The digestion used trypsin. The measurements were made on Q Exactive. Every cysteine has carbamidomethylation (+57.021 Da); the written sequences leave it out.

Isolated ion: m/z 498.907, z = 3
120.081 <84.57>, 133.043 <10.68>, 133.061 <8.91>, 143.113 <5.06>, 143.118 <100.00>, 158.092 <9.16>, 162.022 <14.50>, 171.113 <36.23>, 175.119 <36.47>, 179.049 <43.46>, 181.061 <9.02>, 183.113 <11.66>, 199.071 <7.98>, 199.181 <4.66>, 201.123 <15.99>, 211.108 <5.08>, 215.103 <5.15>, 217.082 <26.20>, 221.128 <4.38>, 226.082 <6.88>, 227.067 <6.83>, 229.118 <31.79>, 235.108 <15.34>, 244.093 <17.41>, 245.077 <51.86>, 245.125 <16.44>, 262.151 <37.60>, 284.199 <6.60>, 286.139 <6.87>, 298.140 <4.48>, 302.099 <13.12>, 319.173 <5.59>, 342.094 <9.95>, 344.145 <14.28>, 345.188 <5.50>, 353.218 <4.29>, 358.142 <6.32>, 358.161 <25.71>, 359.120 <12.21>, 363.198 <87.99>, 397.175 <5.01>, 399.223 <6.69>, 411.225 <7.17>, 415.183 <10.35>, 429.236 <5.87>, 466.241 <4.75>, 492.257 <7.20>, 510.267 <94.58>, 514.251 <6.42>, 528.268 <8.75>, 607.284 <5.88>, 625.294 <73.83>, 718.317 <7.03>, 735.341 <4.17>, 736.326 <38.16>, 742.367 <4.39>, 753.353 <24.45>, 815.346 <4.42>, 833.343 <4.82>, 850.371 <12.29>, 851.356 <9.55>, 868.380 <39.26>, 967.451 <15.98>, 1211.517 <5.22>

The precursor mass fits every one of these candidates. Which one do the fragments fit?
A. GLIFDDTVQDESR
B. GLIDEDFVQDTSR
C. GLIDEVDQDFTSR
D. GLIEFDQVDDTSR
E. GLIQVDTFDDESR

The answer is GLIDEVDQDFTSR, option C. Matches among the b and y ions: 5 for A, 9 for B, 14 for C, 6 for D and 5 for E.

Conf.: almost certain
Assigned peaks:
mz,ion
175.119,y1
262.151,y2
363.198,y3
510.267,y4
625.294,y5
753.353,y6
868.380,y7
967.451,y8
1211.517,y10
171.113,b2
284.199,b3
399.223,b4
528.268,b5
742.367,b7
158.092,y1-NH3
245.125,y2-NH3
345.188,y3-H2O
492.257,y4-H2O
607.284,y5-H2O
735.341,y6-H2O
736.326,y6-NH3
850.371,y7-H2O
851.356,y7-NH3
143.118,a2
201.123,int. ID-CO
215.103,int. VD
217.082,int. DE-CO
227.067,int. DE-H2O
229.118,int. ID
244.093,int. DQ
245.077,int. DE
344.145,int. DEV
358.161,int. IDE
359.120,int. DQD
120.081,F immonium